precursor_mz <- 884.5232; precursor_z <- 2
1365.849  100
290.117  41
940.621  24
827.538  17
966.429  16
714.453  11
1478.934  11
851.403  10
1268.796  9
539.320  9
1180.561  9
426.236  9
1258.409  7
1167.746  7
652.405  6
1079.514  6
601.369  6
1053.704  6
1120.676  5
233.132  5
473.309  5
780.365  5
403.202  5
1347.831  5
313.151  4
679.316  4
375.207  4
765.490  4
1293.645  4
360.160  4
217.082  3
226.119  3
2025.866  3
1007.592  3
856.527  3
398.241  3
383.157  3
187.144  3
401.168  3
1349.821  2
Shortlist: {"AAM[Oxidation]LPTNIILLQNLVK": "near certain"}
Monoisotopic mass: 1767.0328 Da
Precursor error: -0.6 ppm
Explained intensity: 73%
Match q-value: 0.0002
From protein: Protein SDA1 (SDA1, P53313)
Species: Saccharomyces cerevisiae
Observed mass: 1767.032 Da
Order taken from the database: A1-M3, N13-K16
Peak assignments:
1365.849  100 (y12)
290.117  41 (b3)
940.621  24 (y8)
827.538  17 (y7)
966.429  16 (unknown)
714.453  11 (y6)
1478.934  11 (y13)
851.403  10 (unknown)
1268.796  9 (y11)
539.320  9 (int. PTNII)
1180.561  9 (unknown)
426.236  9 (int. LPTN)
1258.409  7 (unknown)
1167.746  7 (y10)
652.405  6 (int. PTNIIL)
1079.514  6 (unknown)
601.369  6 (y5)
1053.704  6 (y9)
1120.676  5 (unknown)
233.132  5 (unknown)
473.309  5 (y4)
780.365  5 (unknown)
403.202  5 (b4)
1347.831  5 (y12-H2O)
313.151  4 (int. PTN)
679.316  4 (unknown)
375.207  4 (a4)
765.490  4 (unknown)
1293.645  4 (unknown)
360.160  4 (unknown)
217.082  3 (unknown)
226.119  3 (b3-CH4SO)
2025.866  3 (unknown)
1007.592  3 (unknown)
856.527  3 (unknown)
398.241  3 (unknown)
383.157  3 (unknown)
187.144  3 (unknown)
401.168  3 (unknown)
1349.821  2 (unknown)

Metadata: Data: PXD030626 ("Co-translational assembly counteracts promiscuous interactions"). The sample was prepared from Saccharomyces cerevisiae. Recorded for this sample: material: affinity pull-down eluate. Cleaved with trypsin. Acquisition instrument: Orbitrap Fusion Lumos. Processing: isotope clusters collapsed and converted to charge 1; other peaks left as measured.